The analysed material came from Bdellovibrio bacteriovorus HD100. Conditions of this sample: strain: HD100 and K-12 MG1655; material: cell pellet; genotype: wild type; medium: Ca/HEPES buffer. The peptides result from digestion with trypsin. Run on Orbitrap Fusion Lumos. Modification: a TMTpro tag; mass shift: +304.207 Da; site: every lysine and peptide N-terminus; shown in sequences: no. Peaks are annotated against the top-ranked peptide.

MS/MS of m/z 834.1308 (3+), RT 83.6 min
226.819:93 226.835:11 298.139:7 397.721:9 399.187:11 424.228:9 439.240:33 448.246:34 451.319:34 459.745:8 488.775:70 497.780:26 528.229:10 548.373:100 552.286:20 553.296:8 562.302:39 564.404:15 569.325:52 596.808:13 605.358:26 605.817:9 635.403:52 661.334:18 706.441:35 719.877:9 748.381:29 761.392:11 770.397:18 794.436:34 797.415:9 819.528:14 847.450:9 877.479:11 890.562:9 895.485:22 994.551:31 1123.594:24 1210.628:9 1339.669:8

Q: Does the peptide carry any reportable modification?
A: No, nothing to report.

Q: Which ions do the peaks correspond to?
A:
451.32 y_1
548.37 y_2
635.40 y_3
706.44 y_4
819.53 y_5
890.56 y_6
569.33 b_2
794.44 b_4
895.49 b_5
994.55 b_6
1123.59 b_7
1210.63 b_8
1339.67 b_9
877.48 b_5-H2O

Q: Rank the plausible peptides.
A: TYPQTVESEVTAALASPK - secure

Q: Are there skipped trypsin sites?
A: None were missed.

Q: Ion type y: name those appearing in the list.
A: y1, y2, y3, y4, y5 and y6.